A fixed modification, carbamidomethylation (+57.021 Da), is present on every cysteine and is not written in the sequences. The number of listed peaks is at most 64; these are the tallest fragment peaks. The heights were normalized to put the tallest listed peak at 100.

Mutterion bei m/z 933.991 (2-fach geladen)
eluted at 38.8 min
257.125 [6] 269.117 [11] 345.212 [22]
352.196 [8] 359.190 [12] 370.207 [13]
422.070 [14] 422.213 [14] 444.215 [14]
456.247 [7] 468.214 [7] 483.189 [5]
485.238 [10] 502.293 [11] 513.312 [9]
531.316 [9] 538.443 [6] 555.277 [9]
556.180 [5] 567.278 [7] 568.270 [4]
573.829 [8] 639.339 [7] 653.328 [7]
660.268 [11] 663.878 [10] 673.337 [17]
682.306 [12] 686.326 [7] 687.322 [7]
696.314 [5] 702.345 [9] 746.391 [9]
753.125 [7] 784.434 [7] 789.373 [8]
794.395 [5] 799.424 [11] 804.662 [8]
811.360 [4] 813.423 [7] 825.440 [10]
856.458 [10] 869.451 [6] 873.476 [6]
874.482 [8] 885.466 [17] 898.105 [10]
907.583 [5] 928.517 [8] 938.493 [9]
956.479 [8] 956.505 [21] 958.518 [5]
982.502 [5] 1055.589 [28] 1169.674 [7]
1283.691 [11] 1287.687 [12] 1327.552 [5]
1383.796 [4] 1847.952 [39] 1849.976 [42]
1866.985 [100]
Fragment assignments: 345.212 (y3 +PTK); 531.316 (y5 +SV); 885.466 (y9); 956.505 (y10 +A); 1055.589 (y11 +V); 1283.691 (y13 +DI); 257.125 (b3 +QAG); 370.207 (b4 +L); 485.238 (b5 +D); 982.502 (b10); 513.312 (y5-H2O); 938.493 (y10-H2O); 825.440 (y17-H2O 2+); 352.196 (b4-H2O); 468.214 (b5-NH3); 567.278 (b6-NH3); 682.306 (b7-NH3); 794.395 (b8-H2O); 1866.985 (precursor)
ID: QAGLDVDIVAPADASVPTK
Confidence in the match: 0.99
PTMs: none; Elemental formula: C81H135N21O29; Explained intensity: 41%; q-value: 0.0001; From protein: ABC transporter, periplasmic substrate-binding protein (BruAb1_0208, Q57FG7); Residues: 52-70; Order not fixed by the main ion series: Q1-G3, D7-I8, P11-A14, S15-V16, P17-K19

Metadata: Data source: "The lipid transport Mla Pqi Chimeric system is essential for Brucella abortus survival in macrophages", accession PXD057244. Organism: Brucella abortus. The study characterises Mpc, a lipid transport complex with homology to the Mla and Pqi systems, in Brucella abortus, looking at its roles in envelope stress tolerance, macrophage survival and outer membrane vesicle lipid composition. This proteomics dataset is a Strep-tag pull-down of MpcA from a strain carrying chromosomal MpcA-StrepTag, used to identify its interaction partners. Cells lysed with DDM buffer and sonicated; avidin blocking; MpcA-StrepTag affinity purification on MagStrep XT beads; FASP tryptic digestion; LC-MS/MS on a timsTOF Pro. Sample details: material: cell lysate; extract: Strep-tag affinity pull-down of MpcA (MagStrep XT beads). The peptides result from digestion with trypsin. Mass spectrometer: timsTOF Pro.